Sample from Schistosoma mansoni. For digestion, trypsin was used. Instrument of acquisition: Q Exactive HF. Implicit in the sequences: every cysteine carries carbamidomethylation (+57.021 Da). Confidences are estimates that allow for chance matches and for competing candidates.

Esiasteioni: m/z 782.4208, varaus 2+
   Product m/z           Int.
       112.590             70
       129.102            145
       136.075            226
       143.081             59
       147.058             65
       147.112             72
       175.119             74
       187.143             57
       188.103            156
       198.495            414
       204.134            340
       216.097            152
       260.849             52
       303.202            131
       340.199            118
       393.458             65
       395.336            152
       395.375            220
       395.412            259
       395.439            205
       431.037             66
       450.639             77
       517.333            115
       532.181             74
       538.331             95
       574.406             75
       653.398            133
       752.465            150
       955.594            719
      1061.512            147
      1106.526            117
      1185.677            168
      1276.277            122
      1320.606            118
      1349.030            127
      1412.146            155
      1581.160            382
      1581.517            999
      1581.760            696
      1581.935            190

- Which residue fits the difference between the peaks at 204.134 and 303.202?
  Taking the difference yields 99.068, in agreement with valine (V), residue mass 99.068.

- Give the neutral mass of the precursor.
  1562.827 Da, the result of (m/z minus 1.00728) times 2.

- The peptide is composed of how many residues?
  14 residues long.

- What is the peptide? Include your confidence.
  NTYTEPNKVTLVGK (confident)

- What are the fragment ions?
  147.112 -> y1; 204.134 -> y2; 303.202 -> y3; 517.333 -> y5; 955.594 -> y9; 1185.677 -> y11; 216.097 -> b2; 129.102 -> y1-18; 188.103 -> a2; 340.199 -> internal PNK; 653.398 -> internal PNKVTL; 136.075 -> Y immonium

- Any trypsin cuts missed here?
  1 missed, following K8.

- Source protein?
  Uncharacterized protein (A0A3Q0KRF9), residues 101 to 114 (other genes whose proteins hold it: 1).

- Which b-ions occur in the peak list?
  b2.